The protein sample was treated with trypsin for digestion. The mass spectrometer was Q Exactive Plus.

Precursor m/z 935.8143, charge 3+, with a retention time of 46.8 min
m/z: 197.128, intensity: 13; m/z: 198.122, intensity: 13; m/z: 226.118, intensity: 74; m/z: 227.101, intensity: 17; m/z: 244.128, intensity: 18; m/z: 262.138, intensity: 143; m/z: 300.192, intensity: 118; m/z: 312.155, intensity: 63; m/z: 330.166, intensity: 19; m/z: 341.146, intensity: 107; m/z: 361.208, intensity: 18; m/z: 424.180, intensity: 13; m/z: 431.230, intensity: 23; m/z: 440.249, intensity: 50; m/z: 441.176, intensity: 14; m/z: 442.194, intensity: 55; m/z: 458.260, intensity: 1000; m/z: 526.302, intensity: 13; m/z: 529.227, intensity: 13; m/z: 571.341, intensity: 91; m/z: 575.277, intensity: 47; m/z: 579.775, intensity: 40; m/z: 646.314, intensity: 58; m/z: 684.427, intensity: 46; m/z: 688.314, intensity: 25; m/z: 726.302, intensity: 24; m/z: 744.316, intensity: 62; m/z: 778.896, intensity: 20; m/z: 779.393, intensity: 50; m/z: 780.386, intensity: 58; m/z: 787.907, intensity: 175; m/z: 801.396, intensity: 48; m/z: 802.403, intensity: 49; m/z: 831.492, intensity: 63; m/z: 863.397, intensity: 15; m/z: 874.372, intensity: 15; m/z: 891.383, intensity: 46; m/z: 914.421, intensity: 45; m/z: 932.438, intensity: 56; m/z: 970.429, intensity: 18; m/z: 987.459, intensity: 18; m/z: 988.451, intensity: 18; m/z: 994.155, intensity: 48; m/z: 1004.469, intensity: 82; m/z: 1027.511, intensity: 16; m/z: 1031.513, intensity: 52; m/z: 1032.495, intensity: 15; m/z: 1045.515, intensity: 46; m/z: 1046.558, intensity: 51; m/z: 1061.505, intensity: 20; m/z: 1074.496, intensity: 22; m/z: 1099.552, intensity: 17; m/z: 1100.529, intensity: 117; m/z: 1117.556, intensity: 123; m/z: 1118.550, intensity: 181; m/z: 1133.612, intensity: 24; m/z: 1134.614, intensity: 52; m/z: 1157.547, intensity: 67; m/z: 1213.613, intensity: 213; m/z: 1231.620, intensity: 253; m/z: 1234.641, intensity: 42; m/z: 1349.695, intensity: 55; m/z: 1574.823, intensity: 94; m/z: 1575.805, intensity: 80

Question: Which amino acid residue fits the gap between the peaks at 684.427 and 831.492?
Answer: With a residue mass of 147.068, phenylalanine (F) matches the gap of 147.065.

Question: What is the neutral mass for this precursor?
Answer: M = (m/z − 1.00728) × 3 = 2804.421 Da.

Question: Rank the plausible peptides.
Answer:
  SVLMLDDKESIPQDTSSQFLIPVDK [secure, 99%]

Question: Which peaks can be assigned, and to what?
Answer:
int PV: 197.128
int PQ-CO: 198.122
int PQ: 226.118
y2-H2O: 244.128
y2: 262.138
b3: 300.192
int PVD: 312.155
int ESI: 330.166
int PQD: 341.146
y3: 361.208
b4: 431.230
y4-H2O: 440.249
int PQDT: 442.194
y4: 458.260
b5-H2O: 526.302
int PQDTS: 529.227
y5: 571.341
y6: 684.427
y14-H2O++: 778.896
y14-NH3++: 779.393
y14++: 787.907
y7: 831.492
b9: 1031.513
b19++: 1061.505
b10-H2O: 1100.529
b10: 1118.550
y10: 1133.612
b11-H2O: 1213.613
b11: 1231.620
y12: 1349.695
y14: 1574.823

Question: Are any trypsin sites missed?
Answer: 1 in total, after K8.